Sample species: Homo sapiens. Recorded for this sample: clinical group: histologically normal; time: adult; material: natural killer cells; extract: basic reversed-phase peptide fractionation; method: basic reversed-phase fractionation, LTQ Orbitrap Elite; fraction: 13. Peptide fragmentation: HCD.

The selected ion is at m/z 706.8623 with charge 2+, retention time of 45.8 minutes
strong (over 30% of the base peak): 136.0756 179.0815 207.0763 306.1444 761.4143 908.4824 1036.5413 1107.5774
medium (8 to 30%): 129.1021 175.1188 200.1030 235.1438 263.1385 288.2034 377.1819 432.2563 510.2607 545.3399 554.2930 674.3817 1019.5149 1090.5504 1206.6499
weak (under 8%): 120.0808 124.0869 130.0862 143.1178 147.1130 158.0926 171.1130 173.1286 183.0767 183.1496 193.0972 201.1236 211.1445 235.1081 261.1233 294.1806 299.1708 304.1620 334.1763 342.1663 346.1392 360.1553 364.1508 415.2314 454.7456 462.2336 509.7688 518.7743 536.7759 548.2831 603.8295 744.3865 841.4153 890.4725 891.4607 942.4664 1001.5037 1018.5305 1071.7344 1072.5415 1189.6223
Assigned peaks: 175.1188 y1 | 304.1620 y2 | 432.2563 y3 | 545.3399 y4 | 674.3817 y5 | 761.4143 y6 | 908.4824 y7 | 454.7456 y7++ | 1036.5413 y8 | 518.7743 y8++ | 1107.5774 y9 | 554.2930 y9++ | 1206.6499 y10 | 603.8295 y10++ | 207.0763 b1 | 306.1444 b2 | 377.1819 b3 | 158.0926 y1-NH3 | 415.2314 y3-NH3 | 744.3865 y6-NH3 | 890.4725 y7-H2O | 891.4607 y7-NH3 | 1018.5305 y8-H2O | 1019.5149 y8-NH3 | 509.7688 y8-H2O++ | 510.2607 y8-NH3++ | 1090.5504 y9-NH3 | 1189.6223 y10-NH3 | 179.0815 a1 | 143.1178 internal-VA-CO | 171.1130 internal-VA | 200.1030 internal-AQ | 235.1081 internal-FS | 299.1708 internal-VAQ | 346.1392 internal-FSE-H2O | 364.1508 internal-FSE | 120.0808 imm. F | 136.0756 imm. Y
Peptide: (+43.01)-YVAQFSEIKER (secure, 99%)
PTMs: carbamylation on the N-terminus; Precursor error: +0.3 ppm; Bond coverage: 10 of 10; Protein's organism: Homo sapiens; Order not shown by the fragments: none